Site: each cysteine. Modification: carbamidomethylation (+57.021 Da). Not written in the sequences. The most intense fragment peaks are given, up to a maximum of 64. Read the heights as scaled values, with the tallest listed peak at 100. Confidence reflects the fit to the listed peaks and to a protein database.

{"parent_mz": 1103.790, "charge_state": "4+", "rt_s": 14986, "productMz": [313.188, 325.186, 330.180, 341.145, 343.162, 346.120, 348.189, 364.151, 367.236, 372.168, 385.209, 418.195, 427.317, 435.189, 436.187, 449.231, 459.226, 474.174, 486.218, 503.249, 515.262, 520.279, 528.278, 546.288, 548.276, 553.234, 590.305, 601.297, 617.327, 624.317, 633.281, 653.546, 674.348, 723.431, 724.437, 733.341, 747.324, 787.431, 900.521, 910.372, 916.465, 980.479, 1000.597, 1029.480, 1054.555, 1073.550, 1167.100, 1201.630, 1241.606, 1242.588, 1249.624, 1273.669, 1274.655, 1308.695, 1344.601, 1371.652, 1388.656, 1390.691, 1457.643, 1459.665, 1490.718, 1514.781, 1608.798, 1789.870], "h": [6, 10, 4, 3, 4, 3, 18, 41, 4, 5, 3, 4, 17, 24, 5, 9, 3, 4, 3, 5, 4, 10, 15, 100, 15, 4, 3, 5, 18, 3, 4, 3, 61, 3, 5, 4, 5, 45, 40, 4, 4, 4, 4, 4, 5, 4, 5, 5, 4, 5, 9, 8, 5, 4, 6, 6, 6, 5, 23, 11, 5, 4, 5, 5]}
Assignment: AYEALYNFSHFNPVQTQIFHTLYHTDCNVLLGAPTGSGK as its M+1 isotope - 0.55; AYEALYNFSHFNPVQTQIFHTLYHTDCN(+0.98)VLLGAPTGSGK - 0.20; AYEALYNFSHFNPVQ(+0.98)TQIFHTLYHTDCNVLLGAPTGSGK - 0.05; AYEALYNFSHFNPVQTQ(+0.98)IFHTLYHTDCNVLLGAPTGSGK - 0.05
Protein: Activating signal cointegrator 1 complex subunit 3 (ASCC3, Q8N3C0)
Residues: 1317-1355
Species: Homo sapiens
Neutral mass: 4411.131 Da (M+1 peak)
Labelled peaks for the first candidate:
internal PVQ 325.186
y4-H2O 330.180
internal PTGS 343.162
y4 348.189
b3 364.151
internal FSH 372.168
y9-H2O^2 385.209
b4 435.189
y5 449.231
internal HTLY 515.262
a5 520.279
y6-H2O 528.278
y6 546.288
b5 548.276
y7 617.327
y8 674.348
y9 787.431
y10 900.521
y13 1273.669
y14-NH3 1371.652
b12 1457.643
y16-H2O 1608.798
y17 1789.870

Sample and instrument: Species sampled: Homo sapiens. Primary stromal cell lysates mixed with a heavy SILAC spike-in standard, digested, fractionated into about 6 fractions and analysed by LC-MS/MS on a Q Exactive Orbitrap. Conditions of this sample: material: eutopic endometrial stromal cells; clinical group: control (no endometriosis); method: SILAC spike-in standard, Q Exactive LC-MS/MS. Proteolysis was carried out with trypsin. Method used for fragmentation: HCD.